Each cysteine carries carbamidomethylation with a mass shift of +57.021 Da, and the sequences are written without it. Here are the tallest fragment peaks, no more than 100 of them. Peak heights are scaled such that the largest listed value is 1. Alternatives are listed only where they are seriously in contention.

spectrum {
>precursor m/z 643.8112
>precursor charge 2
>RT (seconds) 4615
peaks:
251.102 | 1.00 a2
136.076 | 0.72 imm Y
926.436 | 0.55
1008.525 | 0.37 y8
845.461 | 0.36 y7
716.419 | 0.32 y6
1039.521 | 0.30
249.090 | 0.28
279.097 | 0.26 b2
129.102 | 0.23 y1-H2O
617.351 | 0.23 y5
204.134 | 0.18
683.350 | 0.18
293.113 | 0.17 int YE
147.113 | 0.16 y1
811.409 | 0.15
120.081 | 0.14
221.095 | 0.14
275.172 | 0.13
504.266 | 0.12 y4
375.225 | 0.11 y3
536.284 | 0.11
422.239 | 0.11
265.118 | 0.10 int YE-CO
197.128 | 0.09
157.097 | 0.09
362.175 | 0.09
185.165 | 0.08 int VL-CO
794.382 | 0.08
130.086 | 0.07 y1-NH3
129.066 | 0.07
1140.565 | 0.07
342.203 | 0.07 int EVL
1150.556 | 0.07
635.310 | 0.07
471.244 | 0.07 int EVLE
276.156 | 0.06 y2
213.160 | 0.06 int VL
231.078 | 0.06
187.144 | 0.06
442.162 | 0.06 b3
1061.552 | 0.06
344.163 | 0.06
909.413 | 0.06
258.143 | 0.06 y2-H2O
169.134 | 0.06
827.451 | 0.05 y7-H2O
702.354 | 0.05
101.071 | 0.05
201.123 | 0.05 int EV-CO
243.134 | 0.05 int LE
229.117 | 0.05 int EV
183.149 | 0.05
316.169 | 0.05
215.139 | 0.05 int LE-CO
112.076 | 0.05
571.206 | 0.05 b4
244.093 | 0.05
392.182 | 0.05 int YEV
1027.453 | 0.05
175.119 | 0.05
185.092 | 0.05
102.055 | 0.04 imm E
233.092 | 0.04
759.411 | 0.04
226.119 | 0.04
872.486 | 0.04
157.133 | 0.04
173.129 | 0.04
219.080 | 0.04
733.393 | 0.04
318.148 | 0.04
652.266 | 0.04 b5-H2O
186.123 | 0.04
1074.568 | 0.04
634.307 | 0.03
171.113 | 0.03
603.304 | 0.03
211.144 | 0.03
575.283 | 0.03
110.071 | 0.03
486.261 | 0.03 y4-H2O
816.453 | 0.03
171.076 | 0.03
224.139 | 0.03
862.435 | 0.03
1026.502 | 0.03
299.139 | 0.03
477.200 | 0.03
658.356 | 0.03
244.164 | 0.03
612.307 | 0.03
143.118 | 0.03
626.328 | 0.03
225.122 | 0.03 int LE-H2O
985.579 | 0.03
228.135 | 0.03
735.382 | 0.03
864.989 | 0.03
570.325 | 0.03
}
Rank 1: DYYEVLEVEK
Probability correct: 99%
Competing matches: -
Modifications: none | Chemical formula: C59H87N11O21 | Matched intensity: 52% | Bond coverage: 8 of 9 | Measured neutral mass: 1285.608 Da
Probable co-eluting peptide: M[+15.9949]TIDQFNFAGK (2+, m/z 644.31): y2 204.134, b2 249.090, y3 275.172, b3 362.175, y4 422.239, b4 477.200, y5 536.284, y6 683.350, y7 811.409, y8 926.436, y9 1039.521, y10 1140.565

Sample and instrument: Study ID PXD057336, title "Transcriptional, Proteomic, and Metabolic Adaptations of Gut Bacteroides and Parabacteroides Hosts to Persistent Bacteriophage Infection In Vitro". Pellets and lyophilized supernatants were lysed in SDS/TEAB, reduced with DTT, alkylated with IAA and trypsin-digested on S-Trap columns. 1D nanoLC-MS/MS ran on a 75 cm C18 column with a 140 min gradient on an Orbitrap Exploris 480, top-15 DDA. Digestion enzyme: trypsin. Fragmentation: HCD; instrument: Orbitrap Exploris 480.